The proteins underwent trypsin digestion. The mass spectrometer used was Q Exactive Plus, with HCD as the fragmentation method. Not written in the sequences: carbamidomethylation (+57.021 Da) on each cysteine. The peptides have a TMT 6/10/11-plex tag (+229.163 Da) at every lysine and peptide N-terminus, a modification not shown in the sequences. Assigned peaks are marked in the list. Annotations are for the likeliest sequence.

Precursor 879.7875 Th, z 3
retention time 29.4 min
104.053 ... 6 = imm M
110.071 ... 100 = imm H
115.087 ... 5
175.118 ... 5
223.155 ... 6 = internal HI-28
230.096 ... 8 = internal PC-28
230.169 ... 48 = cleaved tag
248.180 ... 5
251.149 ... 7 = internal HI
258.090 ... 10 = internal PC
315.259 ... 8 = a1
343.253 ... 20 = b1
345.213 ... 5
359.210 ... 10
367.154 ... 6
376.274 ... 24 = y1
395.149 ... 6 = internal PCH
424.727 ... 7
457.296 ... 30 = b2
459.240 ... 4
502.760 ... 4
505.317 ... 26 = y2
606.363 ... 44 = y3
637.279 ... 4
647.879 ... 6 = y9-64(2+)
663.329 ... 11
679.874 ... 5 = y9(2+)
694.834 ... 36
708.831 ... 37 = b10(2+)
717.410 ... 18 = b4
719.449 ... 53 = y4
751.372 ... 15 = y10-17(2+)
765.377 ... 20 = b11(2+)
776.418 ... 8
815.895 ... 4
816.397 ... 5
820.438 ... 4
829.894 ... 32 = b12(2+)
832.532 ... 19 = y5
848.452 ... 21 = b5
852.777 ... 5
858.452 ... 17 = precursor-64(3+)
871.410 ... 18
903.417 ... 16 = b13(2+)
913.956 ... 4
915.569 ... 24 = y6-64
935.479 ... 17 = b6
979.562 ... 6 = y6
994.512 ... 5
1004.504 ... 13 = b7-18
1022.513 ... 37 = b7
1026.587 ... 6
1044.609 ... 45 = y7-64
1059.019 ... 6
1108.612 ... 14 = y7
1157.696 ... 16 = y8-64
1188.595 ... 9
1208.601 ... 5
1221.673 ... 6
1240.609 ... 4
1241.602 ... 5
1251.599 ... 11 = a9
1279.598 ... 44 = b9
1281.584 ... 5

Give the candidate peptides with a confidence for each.
INPYMSSPCHIEM[+15.9949]ILTEK
Conf.: 99%

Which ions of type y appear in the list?
y1, y2, y3, y4, y5, y6, y7 and y9.

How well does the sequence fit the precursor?
Calculated m/z: 879.7879; error: -0.4 ppm.